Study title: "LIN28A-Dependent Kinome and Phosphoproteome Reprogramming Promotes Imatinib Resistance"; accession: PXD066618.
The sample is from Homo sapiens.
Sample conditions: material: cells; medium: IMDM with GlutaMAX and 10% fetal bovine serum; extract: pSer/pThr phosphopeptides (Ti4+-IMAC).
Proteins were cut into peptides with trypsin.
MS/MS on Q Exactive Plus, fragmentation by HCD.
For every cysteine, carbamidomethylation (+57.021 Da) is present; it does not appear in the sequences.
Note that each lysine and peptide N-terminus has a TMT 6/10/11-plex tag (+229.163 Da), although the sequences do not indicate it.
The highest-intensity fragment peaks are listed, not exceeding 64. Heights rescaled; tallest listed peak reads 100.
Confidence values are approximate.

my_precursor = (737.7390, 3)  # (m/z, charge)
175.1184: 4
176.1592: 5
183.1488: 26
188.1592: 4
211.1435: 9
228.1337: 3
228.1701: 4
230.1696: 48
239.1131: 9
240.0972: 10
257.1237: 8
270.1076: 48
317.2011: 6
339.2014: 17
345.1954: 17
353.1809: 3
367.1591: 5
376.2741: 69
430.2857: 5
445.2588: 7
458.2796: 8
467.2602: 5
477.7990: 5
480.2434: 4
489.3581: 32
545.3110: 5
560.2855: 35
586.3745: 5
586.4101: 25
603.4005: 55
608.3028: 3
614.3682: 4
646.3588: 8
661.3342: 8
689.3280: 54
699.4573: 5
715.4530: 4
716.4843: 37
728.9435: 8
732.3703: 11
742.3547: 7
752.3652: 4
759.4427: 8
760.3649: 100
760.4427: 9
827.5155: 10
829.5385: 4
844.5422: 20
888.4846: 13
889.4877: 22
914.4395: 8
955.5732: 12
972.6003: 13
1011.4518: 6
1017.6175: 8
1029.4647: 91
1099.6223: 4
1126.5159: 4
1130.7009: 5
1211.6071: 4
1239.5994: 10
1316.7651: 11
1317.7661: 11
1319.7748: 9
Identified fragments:
183.15: int. PI-CO
211.14: int. PI
228.13: int. LN
230.17: tag ion
257.12: int. QQ
270.11: int. PGD
317.20: b1
339.20: int. PIQ
367.16: int. PGDP
376.27: y1
445.26: b2
467.26: int. PIQQ
480.24: int. PGDPI
489.36: y2
560.29: b3
586.37: y3-NH3
603.40: y3
608.30: int. PGDPIQ
661.33: a4
689.33: b4
699.46: y4-NH3
716.48: y4
732.37: a5
742.35: b5-H2O
760.36: b5
827.52: y5-NH3
844.54: y5
914.44: b7
955.57: y6-NH3
972.60: y6
1011.45: b8-H2O
1029.46: b8
1126.52: b9
1211.61: a10
1239.60: b10
Best hit: SQDEAPGDPIQQLNLK (confident, 99%)
Modified residues: only the fixed ones
Bonds covered: 14 of 15
From protein: Fermitin family homolog 3 (FERMT3, Q86UX7)
Position in protein: 390-405
Species: Homo sapiens
Observed mass: 2210.195 Da
Residues whose order the peaks leave open: P6-G7